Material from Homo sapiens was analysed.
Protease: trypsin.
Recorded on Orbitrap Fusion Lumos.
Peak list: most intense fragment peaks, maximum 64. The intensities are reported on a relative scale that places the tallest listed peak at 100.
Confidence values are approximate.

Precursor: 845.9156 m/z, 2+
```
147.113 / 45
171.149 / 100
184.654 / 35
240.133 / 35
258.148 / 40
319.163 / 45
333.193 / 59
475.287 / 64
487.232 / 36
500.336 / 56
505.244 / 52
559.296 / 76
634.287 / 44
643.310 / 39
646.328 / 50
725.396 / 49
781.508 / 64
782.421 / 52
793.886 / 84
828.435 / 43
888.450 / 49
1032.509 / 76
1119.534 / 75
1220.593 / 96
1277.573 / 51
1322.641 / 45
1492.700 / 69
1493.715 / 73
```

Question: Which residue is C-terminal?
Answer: K, that is, lysine.

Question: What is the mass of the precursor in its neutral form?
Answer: Applying (m/z − 1.00728) × 2 yields 1689.817 Da.

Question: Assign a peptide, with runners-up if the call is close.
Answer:
- VVGNTTSGSYSYSIQK (confidence 99%)

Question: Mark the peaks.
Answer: 147.113 y1 | 171.149 a2 | 258.148 y2-NH3 | 475.287 y4 | 725.396 y6 | 888.450 y7 | 1032.509 y9 | 1119.534 y10 | 1220.593 y11 | 1492.700 y14 | 1493.715 y14 iso1

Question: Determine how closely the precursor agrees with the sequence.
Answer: The expected m/z is 845.9178, making the error -2.6 ppm.

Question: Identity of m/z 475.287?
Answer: The peak at m/z 475.287 comes from y4, that is, the last 4 residues (SIQK), charge 1+.